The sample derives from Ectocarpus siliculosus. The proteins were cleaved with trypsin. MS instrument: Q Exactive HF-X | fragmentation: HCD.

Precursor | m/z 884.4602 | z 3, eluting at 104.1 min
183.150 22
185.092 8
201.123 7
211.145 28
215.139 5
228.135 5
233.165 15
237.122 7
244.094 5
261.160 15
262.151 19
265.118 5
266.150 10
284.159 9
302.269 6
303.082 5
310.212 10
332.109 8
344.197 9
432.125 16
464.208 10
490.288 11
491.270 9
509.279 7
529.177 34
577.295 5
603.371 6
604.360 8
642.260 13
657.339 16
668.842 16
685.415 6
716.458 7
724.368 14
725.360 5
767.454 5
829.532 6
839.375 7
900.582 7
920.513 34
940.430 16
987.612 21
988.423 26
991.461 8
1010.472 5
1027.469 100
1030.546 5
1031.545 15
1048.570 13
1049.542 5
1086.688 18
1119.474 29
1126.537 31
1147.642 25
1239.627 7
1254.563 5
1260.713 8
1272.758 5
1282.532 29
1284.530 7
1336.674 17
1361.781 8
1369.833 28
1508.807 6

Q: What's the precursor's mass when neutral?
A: The value is 2650.359 Da, the product of (m/z − 1.00728) and 3.

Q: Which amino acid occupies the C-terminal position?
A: Residue: lysine (K).

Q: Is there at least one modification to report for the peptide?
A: No reportable modification.

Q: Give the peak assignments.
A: y4+ (490.288), y5+ +I (603.371), y6+ +L (716.458), y7+ +L (829.532), y8+ +A (900.582), y9+ +S (987.612), y10+ +V (1086.688), y12+ +SV (1272.758), y13+ +P (1369.833), y13++ (685.415), b6+ (657.339), b9+ +TDD (988.423), b10+ +M (1119.474), b11+ +Y (1282.532), int(PSV-H2O) (266.150), int(PSV) (284.159), int(TDD) (332.109)

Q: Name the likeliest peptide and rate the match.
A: HVTYGVTDDMYPSVVSALLITLEK (99%)

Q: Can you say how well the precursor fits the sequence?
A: The calculated m/z equals 884.4594; accordingly, the error equals +0.9 ppm.

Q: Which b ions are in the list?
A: b6, b9, b10 and b11.